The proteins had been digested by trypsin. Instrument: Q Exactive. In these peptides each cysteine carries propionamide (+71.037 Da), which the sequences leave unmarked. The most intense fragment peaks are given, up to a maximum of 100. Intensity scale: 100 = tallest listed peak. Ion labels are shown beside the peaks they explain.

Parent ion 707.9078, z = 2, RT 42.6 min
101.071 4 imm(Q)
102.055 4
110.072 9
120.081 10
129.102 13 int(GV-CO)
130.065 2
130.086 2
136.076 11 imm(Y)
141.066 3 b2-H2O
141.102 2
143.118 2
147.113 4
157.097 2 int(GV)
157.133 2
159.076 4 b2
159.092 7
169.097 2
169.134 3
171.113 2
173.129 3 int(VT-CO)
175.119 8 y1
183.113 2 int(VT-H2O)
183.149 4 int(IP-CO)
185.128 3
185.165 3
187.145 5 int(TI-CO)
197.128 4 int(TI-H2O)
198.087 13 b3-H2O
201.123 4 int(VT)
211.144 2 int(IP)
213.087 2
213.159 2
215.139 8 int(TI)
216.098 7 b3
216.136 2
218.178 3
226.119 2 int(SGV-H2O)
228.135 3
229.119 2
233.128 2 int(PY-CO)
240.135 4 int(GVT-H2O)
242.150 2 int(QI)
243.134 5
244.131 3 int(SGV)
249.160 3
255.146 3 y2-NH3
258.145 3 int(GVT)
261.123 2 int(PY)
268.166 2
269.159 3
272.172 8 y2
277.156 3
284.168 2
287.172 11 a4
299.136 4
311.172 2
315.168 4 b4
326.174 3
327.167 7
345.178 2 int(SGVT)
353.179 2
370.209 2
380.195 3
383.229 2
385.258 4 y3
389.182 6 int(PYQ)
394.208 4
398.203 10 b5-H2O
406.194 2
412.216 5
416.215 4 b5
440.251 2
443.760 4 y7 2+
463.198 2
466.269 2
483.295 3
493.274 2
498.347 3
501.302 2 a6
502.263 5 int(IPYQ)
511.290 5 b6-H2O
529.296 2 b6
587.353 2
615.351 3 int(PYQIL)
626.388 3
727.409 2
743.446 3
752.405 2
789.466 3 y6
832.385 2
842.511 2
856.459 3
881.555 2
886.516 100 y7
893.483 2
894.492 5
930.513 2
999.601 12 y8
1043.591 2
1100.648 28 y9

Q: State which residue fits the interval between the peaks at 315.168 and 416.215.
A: Difference 101.047, in line with threonine (T) (residue mass 101.048).

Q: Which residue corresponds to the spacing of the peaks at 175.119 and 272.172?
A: Spacing 97.053 -> proline (P), residue mass 97.053.

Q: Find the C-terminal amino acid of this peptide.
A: R (arginine).

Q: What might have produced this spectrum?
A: ASGVTIPYQILPR
Assignment confidence: high